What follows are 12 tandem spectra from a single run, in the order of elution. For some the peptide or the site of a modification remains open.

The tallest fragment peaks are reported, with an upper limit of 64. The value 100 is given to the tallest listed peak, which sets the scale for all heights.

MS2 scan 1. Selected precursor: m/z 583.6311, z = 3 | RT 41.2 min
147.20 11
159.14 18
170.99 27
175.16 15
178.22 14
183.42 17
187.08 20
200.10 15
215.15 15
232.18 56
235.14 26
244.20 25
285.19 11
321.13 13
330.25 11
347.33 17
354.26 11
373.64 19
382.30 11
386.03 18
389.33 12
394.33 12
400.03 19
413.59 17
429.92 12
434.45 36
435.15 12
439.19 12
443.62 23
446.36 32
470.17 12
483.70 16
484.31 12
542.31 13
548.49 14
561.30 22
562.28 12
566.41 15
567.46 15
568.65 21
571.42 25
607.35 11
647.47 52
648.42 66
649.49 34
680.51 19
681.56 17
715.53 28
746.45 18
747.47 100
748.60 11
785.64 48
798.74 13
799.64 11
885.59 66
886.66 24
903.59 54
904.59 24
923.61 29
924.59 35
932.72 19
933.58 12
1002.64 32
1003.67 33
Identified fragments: 175.16 (y1); 178.22 (b3^2); 232.18 (y2); 347.33 (y3); 446.36 (y4); 561.30 (y5); 571.42 (b5); 647.47 (y13^2); 648.42 (y6); 649.49 (y6 iso1); 715.53 (b7); 747.47 (y7); 748.60 (y7 iso1); 885.59 (b9-H2O); 886.66 (b9-H2O iso1); 903.59 (b9); 904.59 (b9 iso1); 1002.64 (b10)
Best hit: RVVTDSGTSVVSDVN[+0.9840]GR
Confidence in the match: confident
Chemical formula: C70H121N23O29; Mass error: +0.8 ppm; Protein: DNA-directed RNA polymerase subunit beta (rpoB, Q9RVV9)

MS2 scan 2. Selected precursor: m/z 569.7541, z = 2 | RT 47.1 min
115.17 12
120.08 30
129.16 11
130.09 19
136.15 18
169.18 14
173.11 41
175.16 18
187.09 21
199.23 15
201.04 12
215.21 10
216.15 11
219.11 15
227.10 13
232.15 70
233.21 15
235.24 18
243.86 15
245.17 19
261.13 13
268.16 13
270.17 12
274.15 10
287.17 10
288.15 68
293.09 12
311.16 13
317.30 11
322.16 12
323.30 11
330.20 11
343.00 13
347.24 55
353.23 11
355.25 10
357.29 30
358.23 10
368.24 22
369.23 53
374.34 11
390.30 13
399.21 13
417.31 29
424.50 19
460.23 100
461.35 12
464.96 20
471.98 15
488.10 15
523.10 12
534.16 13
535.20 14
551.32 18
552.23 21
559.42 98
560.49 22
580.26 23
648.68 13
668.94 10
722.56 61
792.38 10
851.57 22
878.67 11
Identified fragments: 136.15 (Imm-Y); 173.11 (b2); 175.16 (y1); 215.21 (y2-NH3); 232.15 (y2); 270.17 (b3-H2O); 288.15 (b3); 330.20 (y3-NH3); 347.24 (y3); 399.21 (b4-H2O); 417.31 (b4 or y7-H2O^2); 460.23 (y4); 461.35 (y4 iso1); 559.42 (y5); 560.49 (y5 iso1); 580.26 (b5); 722.56 (y6); 792.38 (b7); 851.57 (y7)
Best hit: DGDEYVIN[+0.9840]GR
Confidence in the match: confident
Chemical formula: C47H71N13O20; Mass error: -0.2 ppm; Protein: Acyl-CoA dehydrogenase, putative (DR_A0196, Q9RYW0)

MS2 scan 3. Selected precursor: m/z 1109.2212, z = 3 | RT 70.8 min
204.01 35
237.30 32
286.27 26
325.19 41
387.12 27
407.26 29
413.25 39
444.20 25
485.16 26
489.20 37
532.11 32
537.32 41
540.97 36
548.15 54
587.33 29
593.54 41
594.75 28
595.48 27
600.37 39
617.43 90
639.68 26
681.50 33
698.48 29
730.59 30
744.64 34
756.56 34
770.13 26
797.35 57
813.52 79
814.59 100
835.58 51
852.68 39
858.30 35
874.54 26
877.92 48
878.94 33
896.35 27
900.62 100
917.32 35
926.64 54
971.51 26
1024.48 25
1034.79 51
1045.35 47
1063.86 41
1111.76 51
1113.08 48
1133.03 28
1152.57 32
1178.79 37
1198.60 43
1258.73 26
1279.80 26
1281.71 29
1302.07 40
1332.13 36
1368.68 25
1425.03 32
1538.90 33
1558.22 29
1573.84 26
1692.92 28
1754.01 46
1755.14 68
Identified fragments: nothing assigned
Best hit: not identified

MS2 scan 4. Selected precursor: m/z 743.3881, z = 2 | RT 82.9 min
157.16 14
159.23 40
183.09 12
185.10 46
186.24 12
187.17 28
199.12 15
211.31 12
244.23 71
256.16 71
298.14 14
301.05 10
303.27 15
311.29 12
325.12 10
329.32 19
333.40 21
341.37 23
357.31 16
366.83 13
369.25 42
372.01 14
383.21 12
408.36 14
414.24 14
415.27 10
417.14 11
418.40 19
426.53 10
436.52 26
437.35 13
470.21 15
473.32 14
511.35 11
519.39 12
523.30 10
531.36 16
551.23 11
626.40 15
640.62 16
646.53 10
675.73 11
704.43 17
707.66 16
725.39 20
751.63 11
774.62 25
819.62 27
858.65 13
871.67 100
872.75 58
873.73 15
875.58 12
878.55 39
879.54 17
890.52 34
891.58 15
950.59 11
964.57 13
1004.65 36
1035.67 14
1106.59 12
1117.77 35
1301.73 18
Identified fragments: 157.16 (a2); 159.23 (Imm-W); 185.10 (b2); 256.16 (b3); 333.40 (y2); 341.37 (a4); 369.25 (b4); 704.43 (y6); 819.62 (y7); 890.52 (y8); 891.58 (y8 iso1); 950.59 (b10-H2O); 1004.65 (y9); 1117.77 (y10); 1301.73 (y12)
Best hit: ALALLNAN[+0.9840]GENAWK
Confidence in the match: fairly confident
Could also be: ALALLNANGEN[+0.9840]AWK, doubtful
The doubt is over which residue is modified.
Chemical formula: C66H104N18O21; Mass error: -0.5 ppm

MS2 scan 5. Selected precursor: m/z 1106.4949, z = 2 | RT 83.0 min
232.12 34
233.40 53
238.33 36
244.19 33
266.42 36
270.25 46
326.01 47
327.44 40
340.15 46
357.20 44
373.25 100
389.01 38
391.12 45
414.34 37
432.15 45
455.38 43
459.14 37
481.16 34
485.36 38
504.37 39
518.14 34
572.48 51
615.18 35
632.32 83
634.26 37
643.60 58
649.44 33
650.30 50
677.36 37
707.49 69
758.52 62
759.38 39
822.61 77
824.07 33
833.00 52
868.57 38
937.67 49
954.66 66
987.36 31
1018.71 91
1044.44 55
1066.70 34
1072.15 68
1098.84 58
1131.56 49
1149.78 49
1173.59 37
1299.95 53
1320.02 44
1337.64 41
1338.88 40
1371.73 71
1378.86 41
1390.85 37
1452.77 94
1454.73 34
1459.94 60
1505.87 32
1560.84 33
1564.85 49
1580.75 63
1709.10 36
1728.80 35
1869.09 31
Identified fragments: 244.19 (y2 or b2); 373.25 (b3-H2O or y3-H2O); 391.12 (b3 or y3); 504.37 (b4); 632.32 (b5); 707.49 (y7); 822.61 (y8); 1018.71 (y10); 1337.64 (y13); 1390.85 (b12); 1452.77 (y14); 1505.87 (b13); 1580.75 (y15); 1709.10 (y16)
Best hit: QDFLQQN[+0.9840]GFDPVDASASM[+15.9949]PK
Confidence in the match: leaning

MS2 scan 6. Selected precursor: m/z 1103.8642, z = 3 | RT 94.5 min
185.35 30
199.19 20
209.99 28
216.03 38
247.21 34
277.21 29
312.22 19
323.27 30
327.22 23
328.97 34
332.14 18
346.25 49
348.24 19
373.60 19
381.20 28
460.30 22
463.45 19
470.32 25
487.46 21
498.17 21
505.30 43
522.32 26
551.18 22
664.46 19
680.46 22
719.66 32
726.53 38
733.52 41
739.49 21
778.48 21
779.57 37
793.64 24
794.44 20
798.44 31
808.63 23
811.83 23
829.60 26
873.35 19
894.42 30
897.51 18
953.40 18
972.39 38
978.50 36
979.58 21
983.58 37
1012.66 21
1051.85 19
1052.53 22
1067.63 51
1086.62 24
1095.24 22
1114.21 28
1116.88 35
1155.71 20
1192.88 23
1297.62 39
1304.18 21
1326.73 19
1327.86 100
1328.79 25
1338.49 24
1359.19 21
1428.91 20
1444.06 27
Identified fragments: nothing assigned
Best hit: no confident match

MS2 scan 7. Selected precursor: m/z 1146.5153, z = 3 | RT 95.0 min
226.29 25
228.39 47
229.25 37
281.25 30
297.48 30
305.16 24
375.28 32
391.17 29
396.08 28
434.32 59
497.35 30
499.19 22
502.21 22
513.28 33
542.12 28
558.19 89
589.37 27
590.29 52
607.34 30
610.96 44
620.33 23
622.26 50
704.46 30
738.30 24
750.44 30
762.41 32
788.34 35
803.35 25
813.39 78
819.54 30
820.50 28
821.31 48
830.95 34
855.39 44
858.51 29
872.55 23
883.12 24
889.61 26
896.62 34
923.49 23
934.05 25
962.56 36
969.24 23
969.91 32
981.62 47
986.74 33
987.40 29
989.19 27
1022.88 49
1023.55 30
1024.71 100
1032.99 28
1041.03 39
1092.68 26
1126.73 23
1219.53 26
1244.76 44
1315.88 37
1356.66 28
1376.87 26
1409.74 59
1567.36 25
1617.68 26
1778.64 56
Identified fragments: nothing assigned
Best hit: unknown

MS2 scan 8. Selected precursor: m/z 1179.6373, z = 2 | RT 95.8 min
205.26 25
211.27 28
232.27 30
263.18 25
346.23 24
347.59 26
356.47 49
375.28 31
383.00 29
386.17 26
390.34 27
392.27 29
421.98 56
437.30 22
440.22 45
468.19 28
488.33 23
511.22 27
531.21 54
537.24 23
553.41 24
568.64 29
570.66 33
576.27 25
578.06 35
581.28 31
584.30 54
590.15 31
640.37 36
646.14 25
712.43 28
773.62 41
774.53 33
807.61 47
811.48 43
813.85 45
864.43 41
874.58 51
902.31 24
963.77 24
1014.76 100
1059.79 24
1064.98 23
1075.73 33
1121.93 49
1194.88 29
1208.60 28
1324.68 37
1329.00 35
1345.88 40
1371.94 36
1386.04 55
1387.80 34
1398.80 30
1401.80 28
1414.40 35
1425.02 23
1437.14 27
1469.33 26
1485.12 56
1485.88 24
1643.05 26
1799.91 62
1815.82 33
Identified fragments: 232.27 (y2); 347.59 (y3); 773.62 (y7); 874.58 (b9); 1014.76 (y10); 1329.00 (y13); 1386.04 (y14); 1425.02 (b15-NH3); 1485.12 (y15)
Best hit: APVTTGSLFVGTNVPGSTVIIN[+0.9840]GR
Confidence in the match: tentative

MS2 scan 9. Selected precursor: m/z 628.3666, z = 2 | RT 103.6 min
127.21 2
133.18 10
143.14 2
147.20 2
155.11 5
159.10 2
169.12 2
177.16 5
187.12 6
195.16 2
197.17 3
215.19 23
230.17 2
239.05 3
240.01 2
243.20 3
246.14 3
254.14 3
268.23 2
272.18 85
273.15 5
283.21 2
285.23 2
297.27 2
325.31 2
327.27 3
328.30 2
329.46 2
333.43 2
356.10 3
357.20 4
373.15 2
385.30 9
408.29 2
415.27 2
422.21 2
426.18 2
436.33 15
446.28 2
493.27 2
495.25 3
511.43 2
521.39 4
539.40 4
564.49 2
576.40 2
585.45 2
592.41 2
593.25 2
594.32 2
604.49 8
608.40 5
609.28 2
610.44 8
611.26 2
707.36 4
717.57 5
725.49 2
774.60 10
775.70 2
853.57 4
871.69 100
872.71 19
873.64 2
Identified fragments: 147.20 (y1); 187.12 (a2); 197.17 (b2-H2O); 215.19 (b2); 246.14 (y2); 254.14 (b3-H2O); 272.18 (b3); 385.30 (b4); 436.33 (y9^2); 539.40 (b6); 604.49 (y6); 717.57 (y7); 774.60 (y8); 775.70 (y8 iso1); 853.57 (y9-H2O); 871.69 (y9); 872.71 (y9 iso1)
Best hit: [+27.9949]-SVGLPGLGTLSVK
Confidence in the match: fairly confident
Chemical formula: C56H98N14O18; Mass error: +0.2 ppm; Protein: DNA-binding protein HU (hup, Q9RZ89)

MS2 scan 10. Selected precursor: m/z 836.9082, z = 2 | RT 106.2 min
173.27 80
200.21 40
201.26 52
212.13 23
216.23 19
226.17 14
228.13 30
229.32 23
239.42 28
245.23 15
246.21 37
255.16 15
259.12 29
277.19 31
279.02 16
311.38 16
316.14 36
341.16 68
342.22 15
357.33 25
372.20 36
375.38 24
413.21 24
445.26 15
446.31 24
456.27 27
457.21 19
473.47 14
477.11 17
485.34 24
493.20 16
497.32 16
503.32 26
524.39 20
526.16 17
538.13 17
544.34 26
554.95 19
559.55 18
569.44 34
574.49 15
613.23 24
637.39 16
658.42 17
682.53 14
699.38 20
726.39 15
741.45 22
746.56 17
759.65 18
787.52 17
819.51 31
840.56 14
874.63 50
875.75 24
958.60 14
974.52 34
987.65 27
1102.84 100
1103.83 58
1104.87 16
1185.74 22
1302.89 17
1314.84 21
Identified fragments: nothing assigned
Best hit: none found

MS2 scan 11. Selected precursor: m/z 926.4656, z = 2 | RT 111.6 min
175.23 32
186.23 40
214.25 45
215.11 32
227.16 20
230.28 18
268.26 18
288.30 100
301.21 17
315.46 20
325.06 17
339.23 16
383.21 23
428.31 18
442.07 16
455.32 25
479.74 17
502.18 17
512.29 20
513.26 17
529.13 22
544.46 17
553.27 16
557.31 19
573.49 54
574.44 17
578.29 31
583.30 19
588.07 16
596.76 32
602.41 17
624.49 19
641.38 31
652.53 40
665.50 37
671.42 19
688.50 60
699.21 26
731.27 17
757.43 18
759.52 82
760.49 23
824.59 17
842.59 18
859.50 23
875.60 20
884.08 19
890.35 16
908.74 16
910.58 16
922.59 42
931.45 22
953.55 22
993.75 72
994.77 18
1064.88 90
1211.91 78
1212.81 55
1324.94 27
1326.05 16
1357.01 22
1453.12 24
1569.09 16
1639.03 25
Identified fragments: 175.23 (y1); 186.23 (a2); 214.25 (b2); 268.26 (b3-NH3); 288.30 (y2); 383.21 (b4-NH3); 573.49 (y5); 574.44 (y5 iso1); 624.49 (b6-NH3); 641.38 (b6); 671.42 (y6-NH3); 688.50 (y6); 759.52 (y7); 842.59 (b8-NH3); 859.50 (b8); 922.59 (y8); 993.75 (y9); 994.77 (y9 iso1); 1064.88 (y10); 1211.91 (y11); 1212.81 (y11 iso1); 1324.94 (y12); 1326.05 (y12 iso1); 1453.12 (y13); 1639.03 (y15)
Best hit: NVADQLFAAYAN[+0.9840]GLDLR
Confidence in the match: fairly confident
Chemical formula: C82H126N22O27; Mass error: +0.2 ppm; Protein: V-type ATP synthase beta chain (atpB, Q9RWG7)

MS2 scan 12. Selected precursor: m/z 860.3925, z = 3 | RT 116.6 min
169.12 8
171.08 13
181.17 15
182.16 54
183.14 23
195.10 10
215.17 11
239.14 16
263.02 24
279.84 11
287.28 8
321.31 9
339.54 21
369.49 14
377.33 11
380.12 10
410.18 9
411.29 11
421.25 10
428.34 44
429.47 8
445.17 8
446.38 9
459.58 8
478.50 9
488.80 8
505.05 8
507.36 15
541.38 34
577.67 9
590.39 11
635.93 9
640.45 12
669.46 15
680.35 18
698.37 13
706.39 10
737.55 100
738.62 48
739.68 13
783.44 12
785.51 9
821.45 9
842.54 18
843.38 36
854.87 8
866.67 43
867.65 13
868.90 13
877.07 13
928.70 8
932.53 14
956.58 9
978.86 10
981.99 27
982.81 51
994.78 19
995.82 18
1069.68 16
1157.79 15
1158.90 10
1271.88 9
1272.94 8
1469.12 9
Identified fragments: nothing assigned
Best hit: none found

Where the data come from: Proteolysis was carried out with trypsin. Fragmented by HCD. MS2 resolution: low (0.5 m/z tolerance).